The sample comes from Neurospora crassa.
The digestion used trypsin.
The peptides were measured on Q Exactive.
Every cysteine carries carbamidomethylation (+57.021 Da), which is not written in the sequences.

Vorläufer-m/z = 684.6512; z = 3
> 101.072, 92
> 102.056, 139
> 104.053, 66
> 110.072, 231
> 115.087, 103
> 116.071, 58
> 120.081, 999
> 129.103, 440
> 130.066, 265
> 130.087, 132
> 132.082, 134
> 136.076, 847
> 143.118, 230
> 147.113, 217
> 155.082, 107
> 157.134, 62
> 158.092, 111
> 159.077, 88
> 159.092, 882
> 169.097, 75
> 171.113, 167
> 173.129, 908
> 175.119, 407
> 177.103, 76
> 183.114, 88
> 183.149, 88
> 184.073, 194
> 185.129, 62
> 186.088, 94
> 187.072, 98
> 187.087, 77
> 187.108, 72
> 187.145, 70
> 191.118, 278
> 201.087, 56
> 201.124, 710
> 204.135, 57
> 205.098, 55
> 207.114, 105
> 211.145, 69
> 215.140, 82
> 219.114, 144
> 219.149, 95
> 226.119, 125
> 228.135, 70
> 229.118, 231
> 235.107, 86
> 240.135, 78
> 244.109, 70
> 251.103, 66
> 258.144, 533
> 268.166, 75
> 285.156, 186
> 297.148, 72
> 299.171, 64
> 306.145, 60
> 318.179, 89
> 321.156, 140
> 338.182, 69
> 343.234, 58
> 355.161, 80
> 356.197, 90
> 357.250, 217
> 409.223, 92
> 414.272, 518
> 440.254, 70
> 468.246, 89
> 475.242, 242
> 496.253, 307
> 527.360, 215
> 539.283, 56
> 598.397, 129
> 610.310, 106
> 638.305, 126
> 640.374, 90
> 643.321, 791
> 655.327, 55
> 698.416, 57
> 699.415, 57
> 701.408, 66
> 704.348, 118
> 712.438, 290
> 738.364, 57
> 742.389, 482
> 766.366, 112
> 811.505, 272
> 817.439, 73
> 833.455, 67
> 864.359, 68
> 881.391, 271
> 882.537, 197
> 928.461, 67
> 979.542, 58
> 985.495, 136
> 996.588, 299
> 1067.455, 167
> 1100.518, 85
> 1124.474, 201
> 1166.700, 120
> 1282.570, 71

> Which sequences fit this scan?
#1 RFGNYQDADGWVFSAYR 99%

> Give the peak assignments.
- imm(Q), 101.072
- imm(F), 120.081
- imm(Y), 136.076
- y1-NH3, 158.092
- imm(W), 159.092
- y1, 175.119
- b4-H2O^2, 229.118
- int. FSA, 306.145
- y2-NH3, 321.156
- y2, 338.182
- y3, 409.223
- b4, 475.242
- y4, 496.253
- a5, 610.310
- b5, 638.305
- y5, 643.321
- a6, 738.364
- y6, 742.389
- b6, 766.366
- b7-NH3, 864.359
- b7, 881.391
- y7, 928.461
- y8, 985.495
- b9, 1067.455
- y9, 1100.518
- b10, 1124.474

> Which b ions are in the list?
b4, b5, b6, b7, b9 and b10.

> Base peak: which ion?
The m/z 120.081 peak is imm(F), meaning the immonium ion of phenylalanine.

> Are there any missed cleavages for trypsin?
Yes, 1: after R1.

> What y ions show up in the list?
y1, y2, y3, y4, y5, y6, y7, y8 and y9.